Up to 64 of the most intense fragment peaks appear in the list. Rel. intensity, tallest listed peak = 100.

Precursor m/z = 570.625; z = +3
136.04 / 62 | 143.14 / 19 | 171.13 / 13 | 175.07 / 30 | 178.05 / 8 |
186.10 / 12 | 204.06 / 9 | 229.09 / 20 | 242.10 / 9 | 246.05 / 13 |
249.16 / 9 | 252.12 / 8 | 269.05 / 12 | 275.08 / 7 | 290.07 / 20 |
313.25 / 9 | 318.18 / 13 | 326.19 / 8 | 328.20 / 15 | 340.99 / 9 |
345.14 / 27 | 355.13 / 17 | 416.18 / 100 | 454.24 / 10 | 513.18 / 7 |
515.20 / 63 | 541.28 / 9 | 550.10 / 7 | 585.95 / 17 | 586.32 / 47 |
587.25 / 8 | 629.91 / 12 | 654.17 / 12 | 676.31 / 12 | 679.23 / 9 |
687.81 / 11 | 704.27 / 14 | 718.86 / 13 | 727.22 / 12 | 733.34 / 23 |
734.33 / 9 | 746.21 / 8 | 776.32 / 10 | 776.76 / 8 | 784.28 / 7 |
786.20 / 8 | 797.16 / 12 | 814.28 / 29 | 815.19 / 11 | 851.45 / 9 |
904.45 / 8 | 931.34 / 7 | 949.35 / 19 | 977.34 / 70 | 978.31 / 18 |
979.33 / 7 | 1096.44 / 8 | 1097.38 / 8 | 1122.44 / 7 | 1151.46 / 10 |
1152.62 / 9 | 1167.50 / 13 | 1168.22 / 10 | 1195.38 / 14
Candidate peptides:
- (+57.02)-TDERPASYFAVAVAR: 80%
- TD(+57.02)ERPASYFAVAVAR: 5%
Precursor neutral mass: 1708.853 Da
What each peak is (first sequence): y4 416.18; b8 977.34; y5 515.20; imm(Y) 136.04; y6 586.32; y1 175.07; b7 814.28; y3 345.14; y7 733.34; y2-NH3 229.09; b8 isotope 978.31; b10 1195.38; y13^2+ 718.86; y2 246.05; y12^2+ 654.17; b6 727.22; b7 isotope 815.19; y14^2+ 776.32; y11 1151.46; y7 isotope 734.33; y11 isotope 1152.62; a9 1096.44; y6 isotope 587.25

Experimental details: Protease: trypsin. Fragmentation was done with HCD. Fragments were measured at unit resolution, so match them within 0.5 m/z.